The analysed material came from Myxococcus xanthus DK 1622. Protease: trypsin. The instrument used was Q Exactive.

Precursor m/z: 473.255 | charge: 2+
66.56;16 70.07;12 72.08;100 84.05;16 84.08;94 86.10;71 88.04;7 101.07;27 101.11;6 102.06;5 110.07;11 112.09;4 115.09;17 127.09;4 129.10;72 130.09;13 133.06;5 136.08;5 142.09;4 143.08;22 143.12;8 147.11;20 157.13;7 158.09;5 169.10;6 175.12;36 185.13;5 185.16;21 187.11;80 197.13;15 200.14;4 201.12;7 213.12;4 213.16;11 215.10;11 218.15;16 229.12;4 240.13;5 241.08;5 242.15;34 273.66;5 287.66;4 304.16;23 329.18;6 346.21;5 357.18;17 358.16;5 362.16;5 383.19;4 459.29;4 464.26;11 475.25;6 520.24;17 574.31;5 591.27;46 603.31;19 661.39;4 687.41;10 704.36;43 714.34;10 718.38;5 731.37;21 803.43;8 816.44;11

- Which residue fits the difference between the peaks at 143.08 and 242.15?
  The observed gap, 99.07, agrees with the residue mass of valine (V), 99.07.

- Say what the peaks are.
  72.08: Imm-V; 86.10: Imm-L/I; 591.27: y5; 704.36: y6; 175.12: y1; 242.15: b3; 304.16: y2; 143.08: b2; 520.24: y4; 115.09: a2; 84.05: Imm-E-H2O; 803.43: y7; 102.06: Imm-E; 158.09: y1-NH3; 112.09: Imm-R-NH3

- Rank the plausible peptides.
  AAVLASEER, 99%
Likely also present: KEDLLQAK/2 at m/z 472.77, with 147.11: y1; 218.15: y2; 346.21: y3; 459.29: y4; 687.41: y6; 816.44: y7